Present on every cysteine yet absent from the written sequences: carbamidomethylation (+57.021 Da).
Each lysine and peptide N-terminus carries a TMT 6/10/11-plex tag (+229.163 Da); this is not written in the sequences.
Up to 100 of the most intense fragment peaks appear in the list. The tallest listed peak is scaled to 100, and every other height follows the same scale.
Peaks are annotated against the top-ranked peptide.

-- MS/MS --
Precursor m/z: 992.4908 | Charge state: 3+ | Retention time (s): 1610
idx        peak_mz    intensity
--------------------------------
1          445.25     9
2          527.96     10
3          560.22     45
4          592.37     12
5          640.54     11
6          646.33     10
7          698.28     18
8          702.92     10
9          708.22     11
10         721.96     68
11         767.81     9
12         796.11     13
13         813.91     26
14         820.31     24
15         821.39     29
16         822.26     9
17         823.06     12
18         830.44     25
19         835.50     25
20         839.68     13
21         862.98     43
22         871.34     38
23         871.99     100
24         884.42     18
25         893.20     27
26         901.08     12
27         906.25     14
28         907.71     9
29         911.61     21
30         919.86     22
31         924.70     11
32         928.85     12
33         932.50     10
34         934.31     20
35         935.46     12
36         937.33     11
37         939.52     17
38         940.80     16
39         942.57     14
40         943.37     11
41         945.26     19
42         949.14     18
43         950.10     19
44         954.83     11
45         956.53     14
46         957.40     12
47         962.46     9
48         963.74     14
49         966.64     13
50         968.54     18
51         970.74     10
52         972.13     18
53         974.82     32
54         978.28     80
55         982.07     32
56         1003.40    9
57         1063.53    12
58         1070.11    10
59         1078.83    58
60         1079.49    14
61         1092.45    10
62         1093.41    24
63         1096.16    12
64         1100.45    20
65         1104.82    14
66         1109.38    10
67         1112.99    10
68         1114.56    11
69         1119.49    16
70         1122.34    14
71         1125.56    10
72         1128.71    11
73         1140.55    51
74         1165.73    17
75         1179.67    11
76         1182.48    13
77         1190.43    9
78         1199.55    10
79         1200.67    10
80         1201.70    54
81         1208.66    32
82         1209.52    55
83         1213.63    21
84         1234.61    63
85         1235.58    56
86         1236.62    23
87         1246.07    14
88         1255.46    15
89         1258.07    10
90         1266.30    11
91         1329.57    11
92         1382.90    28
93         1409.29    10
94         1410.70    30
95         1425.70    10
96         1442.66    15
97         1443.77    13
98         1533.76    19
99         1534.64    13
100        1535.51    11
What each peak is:
820.31 y8
934.31 y9
1092.45 y11
1234.61 y13
1533.76 y16
1208.66 y24 2+
1266.30 y25 2+
445.25 b2
560.22 b3
1213.63 b9
1442.66 b11
721.96 b11 2+
813.91 b13 2+
871.34 b14 2+
942.57 b16 2+
1078.83 b19 2+
1179.67 b21 2+
1425.70 b11-NH3
935.46 y9 M+1
1235.58 y13 M+1
1443.77 b11 M+1
1534.64 y16 M+1
Likeliest peptide: SQN[+0.9840]RPQGQSTQPSN[+0.9840]AAGTNTTSASTPR
Chance of being right: 0.20
Runners-up: SQNRPQGQSTQ[+0.9840]PSN[+0.9840]AAGTNTTSASTPR, 0.15; SQNRPQ[+0.9840]GQSTQPSN[+0.9840]AAGTNTTSASTPR, 0.15; SQNRPQGQ[+0.9840]STQPSN[+0.9840]AAGTNTTSASTPR, 0.15
The site of the modification is ambiguous.

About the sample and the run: The sample was prepared from Homo sapiens. Conditions of this sample: material: formalin-fixed paraffin-embedded tumour tissue; clinical group: soft tissue sarcoma; mixed: 10 sarcoma patient samples plus pooled reference; fraction: high-pH fraction 05. Digestion of the proteins employed trypsin. Precursors were fragmented using CID; instrument: Orbitrap Fusion Lumos. Low-resolution MS/MS; allow 0.5 m/z on fragment masses.